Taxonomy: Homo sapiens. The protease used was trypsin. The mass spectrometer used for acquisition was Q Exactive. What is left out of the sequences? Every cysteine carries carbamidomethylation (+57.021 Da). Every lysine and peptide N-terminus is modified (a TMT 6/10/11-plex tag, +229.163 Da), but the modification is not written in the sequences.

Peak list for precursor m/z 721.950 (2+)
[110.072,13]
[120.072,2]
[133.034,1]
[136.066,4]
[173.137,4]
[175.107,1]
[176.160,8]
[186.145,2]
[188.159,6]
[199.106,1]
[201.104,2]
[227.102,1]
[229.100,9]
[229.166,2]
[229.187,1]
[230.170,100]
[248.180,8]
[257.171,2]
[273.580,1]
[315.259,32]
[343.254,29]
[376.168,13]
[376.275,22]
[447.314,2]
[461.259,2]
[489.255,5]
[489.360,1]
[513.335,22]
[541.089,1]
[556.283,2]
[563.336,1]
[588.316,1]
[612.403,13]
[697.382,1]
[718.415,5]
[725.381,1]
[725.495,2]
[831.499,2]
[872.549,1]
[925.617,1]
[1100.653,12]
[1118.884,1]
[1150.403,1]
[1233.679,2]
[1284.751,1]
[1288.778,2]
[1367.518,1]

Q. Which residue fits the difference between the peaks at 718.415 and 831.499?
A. A gap of 113.084 fits leucine or isoleucine (L/I), residue mass 113.084.

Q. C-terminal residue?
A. Lysine [K].

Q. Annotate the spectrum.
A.
- imm. H, 110.072
- int(PM-CO), 201.104
- int(PM), 229.100
- cleaved tag, 230.170
- a1, 315.259
- b1, 343.254
- int(PMF), 376.168
- y1, 376.275
- int(PMFI), 489.255
- y2, 513.335
- y3, 612.403
- b4, 718.415
- int(PMFIVH), 725.381
- b5, 831.499
- y5, 872.549
- y7, 1100.653

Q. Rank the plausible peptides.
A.
#1 IPMFIVHK	very strong, 99%

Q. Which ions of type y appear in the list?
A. y1, y2, y3, y5 and y7.

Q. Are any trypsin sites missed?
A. Count: 0.

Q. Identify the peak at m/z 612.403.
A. m/z 612.403 is labelled y3, which refers to the last 3 residues (VHK), charge 1+.